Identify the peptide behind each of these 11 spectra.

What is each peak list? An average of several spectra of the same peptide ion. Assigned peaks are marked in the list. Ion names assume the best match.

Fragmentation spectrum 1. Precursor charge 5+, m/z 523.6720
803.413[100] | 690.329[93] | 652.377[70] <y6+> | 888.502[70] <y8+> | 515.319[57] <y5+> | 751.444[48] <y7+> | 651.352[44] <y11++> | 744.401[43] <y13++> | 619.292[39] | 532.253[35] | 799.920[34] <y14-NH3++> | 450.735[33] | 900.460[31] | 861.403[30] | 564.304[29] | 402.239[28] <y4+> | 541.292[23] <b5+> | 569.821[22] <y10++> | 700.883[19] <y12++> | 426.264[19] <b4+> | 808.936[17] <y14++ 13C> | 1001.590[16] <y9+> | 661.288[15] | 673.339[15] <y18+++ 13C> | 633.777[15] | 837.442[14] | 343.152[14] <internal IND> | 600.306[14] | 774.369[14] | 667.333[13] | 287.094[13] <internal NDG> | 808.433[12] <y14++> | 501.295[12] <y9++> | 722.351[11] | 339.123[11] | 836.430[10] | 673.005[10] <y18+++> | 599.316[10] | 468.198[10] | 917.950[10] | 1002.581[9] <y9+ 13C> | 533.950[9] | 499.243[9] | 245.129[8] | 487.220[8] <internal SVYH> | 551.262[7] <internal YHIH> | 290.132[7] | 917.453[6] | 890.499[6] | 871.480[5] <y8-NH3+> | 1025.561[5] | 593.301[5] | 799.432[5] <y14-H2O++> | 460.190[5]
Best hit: VVINDGPSGC(cam)QSVYHIHVHLLGGR (secure, 99%)

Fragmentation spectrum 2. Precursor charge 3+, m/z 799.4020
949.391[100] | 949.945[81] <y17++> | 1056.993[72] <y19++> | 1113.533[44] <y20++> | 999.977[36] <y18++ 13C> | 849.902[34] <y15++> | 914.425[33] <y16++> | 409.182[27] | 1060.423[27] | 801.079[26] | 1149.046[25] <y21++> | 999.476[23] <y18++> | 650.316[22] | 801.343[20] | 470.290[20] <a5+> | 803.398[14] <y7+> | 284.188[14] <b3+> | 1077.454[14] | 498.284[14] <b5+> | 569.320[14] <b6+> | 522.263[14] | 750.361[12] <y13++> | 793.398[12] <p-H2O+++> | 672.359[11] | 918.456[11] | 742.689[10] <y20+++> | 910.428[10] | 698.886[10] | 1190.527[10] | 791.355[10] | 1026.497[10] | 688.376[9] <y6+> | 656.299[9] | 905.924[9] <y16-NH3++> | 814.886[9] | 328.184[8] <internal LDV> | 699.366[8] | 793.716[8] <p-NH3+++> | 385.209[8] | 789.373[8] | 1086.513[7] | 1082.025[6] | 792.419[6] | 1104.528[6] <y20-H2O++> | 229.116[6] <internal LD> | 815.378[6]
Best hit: VALDVAEAQHLM(ox)EGLDWQGAVK (probable, 90%)

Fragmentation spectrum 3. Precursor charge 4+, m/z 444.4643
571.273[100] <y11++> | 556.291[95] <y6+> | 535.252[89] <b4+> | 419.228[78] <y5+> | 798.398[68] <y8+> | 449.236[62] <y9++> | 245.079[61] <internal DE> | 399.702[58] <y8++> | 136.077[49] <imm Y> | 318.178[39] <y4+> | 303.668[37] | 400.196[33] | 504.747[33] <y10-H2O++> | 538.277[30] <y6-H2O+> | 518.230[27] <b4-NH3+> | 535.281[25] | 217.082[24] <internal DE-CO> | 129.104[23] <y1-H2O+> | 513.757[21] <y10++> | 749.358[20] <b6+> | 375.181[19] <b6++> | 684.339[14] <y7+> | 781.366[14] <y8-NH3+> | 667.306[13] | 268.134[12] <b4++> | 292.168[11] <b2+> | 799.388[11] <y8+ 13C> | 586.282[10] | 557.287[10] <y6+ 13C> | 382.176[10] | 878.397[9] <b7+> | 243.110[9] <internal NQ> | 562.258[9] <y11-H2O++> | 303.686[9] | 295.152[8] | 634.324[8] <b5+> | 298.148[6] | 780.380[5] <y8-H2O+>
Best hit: YKQDVDEVNQHTGGGK (secure, 99%)

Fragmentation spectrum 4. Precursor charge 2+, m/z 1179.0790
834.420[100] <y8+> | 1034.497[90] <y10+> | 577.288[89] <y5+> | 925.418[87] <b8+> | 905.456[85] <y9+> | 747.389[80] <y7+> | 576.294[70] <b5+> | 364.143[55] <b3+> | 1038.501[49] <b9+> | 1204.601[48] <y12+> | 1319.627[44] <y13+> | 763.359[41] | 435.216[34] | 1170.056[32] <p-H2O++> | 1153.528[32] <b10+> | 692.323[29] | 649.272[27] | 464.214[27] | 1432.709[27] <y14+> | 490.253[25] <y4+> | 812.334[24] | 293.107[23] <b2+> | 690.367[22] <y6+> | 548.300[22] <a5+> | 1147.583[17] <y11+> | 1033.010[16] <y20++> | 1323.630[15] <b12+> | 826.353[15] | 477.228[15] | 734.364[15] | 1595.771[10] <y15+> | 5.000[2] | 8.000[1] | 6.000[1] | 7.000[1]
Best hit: YEAVIDAYLDGLEASGLSDLSR (secure, 98%)

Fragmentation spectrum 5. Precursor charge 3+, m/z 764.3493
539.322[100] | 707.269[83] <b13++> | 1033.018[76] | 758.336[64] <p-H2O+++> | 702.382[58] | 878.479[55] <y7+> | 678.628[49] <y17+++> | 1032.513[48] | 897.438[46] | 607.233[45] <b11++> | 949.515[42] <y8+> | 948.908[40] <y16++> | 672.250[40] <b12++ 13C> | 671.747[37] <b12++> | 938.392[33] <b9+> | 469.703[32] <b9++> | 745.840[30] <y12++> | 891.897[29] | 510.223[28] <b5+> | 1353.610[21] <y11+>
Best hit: VGTHN(deam)GSFHC(cam)DEALGC(cam)FLIR (probable, 90%)

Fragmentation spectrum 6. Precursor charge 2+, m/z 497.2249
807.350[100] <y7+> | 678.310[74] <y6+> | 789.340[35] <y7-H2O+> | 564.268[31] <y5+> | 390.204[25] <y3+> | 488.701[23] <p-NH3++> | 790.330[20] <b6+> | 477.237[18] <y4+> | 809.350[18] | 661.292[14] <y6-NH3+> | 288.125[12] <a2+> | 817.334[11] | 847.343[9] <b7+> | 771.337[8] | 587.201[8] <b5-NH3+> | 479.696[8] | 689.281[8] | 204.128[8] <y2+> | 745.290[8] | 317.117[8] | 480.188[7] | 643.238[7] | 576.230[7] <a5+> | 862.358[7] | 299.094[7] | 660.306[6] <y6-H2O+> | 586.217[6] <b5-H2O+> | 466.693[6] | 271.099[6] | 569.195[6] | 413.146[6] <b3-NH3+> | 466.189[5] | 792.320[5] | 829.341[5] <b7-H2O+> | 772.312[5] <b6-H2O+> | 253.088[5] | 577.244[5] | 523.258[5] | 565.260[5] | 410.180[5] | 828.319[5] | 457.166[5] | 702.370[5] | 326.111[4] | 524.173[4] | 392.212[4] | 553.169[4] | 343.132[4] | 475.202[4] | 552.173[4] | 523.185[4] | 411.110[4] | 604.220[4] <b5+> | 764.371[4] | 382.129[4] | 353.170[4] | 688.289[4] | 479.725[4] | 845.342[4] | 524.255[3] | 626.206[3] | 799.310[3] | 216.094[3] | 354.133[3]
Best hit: WENSSWGK (secure, 99%)

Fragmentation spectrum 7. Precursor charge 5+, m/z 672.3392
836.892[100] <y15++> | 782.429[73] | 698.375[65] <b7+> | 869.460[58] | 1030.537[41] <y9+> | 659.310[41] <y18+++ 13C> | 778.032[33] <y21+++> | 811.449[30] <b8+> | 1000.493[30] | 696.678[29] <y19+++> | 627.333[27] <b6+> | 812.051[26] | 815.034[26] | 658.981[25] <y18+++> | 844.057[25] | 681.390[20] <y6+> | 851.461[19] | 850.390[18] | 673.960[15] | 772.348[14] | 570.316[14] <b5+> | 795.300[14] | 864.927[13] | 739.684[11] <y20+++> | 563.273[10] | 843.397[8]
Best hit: TVLQQGAINTDELSSKPSQDSQPDHLNAHVK (probable, 90%)

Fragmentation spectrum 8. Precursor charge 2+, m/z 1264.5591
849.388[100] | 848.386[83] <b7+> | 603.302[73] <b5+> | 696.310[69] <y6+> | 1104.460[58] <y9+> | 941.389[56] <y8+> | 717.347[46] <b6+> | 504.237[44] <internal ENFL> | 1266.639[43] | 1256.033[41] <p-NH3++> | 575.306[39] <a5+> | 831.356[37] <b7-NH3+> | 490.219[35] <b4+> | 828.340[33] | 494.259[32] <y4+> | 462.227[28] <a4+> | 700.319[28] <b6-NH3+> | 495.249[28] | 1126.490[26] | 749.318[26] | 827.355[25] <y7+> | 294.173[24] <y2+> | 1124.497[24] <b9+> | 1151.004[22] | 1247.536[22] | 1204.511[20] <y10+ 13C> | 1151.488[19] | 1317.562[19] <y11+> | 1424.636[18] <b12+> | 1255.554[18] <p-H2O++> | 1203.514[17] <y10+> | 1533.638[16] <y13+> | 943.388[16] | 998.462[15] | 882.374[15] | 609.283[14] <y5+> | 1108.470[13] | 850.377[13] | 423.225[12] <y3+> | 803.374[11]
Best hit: VENFLNMFESNVYNMSDAEFK (secure, 99%)

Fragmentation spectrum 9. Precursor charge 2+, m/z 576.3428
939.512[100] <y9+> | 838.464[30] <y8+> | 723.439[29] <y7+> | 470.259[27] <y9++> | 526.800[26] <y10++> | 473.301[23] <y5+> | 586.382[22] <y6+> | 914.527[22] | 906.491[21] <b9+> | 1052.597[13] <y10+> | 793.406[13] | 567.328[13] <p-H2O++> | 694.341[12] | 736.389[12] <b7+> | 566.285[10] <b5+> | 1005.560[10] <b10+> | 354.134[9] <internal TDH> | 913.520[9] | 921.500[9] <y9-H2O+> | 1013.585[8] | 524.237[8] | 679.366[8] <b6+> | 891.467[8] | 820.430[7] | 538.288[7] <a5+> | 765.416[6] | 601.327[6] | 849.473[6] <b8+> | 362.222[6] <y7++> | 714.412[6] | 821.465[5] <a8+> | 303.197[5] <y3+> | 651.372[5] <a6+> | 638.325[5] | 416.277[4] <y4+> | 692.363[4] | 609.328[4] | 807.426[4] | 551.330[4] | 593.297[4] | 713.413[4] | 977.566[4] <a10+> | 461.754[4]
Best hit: VITDHLGLGVK (secure, 99%)

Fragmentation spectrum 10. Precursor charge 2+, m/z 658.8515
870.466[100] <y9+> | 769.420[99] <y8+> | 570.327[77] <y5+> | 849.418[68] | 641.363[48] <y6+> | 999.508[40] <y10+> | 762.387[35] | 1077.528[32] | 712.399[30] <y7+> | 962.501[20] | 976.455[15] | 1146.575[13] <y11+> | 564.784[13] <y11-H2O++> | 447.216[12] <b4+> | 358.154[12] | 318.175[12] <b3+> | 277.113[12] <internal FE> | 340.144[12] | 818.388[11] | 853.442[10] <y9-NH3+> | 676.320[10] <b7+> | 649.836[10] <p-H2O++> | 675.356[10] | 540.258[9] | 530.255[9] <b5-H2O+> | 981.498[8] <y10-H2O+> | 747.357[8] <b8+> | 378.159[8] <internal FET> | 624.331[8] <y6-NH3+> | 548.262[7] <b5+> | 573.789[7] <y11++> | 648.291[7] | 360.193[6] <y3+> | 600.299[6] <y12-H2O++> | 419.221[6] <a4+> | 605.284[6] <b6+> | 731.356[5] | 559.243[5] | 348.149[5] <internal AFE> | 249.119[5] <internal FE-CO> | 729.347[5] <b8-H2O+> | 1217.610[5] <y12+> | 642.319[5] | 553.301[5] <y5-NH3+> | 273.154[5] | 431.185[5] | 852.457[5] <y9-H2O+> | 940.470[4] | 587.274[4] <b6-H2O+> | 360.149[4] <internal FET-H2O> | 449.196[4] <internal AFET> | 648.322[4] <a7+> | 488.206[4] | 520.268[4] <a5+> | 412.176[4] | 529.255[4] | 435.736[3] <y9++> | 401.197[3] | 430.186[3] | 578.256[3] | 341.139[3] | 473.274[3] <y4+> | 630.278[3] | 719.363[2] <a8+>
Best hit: VAFETGAAPIANR (secure, 99%)

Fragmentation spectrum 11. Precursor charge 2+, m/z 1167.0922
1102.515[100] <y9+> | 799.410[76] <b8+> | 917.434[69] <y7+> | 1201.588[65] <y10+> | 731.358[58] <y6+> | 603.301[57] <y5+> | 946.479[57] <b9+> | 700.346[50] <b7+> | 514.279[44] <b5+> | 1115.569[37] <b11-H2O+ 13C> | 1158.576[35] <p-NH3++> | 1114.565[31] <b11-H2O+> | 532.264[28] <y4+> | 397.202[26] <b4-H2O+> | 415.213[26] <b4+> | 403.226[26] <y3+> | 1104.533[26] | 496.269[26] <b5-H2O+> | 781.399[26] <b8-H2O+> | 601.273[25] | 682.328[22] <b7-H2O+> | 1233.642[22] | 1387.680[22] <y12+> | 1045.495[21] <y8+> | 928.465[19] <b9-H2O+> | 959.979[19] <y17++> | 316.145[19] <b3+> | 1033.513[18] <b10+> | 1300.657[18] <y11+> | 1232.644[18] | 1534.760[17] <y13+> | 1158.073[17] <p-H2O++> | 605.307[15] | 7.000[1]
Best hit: VESVVGEVFSVVGQWQAEQQK (secure, 99%)

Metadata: Taxon: Zea mays. Fragmentation = CID.